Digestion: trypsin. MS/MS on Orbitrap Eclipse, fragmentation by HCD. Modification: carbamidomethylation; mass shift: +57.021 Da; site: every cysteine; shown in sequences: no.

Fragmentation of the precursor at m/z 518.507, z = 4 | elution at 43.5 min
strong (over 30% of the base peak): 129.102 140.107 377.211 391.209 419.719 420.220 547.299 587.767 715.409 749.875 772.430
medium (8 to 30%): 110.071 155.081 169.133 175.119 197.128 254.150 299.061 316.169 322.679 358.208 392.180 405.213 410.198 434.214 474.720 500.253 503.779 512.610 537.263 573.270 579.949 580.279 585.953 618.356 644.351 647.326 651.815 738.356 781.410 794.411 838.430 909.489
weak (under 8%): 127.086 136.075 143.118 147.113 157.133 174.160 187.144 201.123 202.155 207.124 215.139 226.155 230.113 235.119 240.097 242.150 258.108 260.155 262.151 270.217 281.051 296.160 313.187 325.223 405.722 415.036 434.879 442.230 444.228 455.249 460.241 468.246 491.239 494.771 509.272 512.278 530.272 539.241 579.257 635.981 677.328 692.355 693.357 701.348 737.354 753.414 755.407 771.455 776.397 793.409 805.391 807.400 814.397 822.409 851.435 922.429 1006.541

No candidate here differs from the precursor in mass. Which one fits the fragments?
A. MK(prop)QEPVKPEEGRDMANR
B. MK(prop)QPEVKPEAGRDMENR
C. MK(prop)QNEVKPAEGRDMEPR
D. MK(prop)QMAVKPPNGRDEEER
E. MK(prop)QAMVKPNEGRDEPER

MK(prop)QEPVKPEEGRDMANR, candidate A.

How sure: very likely
Peak annotations: y10²⁺ (587.767) | y13²⁺ (749.875) | y16³⁺ (647.326) | y11²⁺ (651.815) | y1 (175.119) | y7²⁺ (410.198) | y13³⁺ (500.253) | b2 (316.169) | b4 (573.270) | y15³⁺ (585.953) | y10³⁺ (392.180) | y8²⁺ (474.720) | y14²⁺ (814.397) | y10-NH3²⁺ (579.257) | internal-PVK (325.223) | y4 (491.239) | b3 (444.228) | y12²⁺ (701.348) | internal-K(prop)QE (442.230) | y9²⁺ (539.241) | y11³⁺ (434.879) | y14-H2O²⁺ (805.391)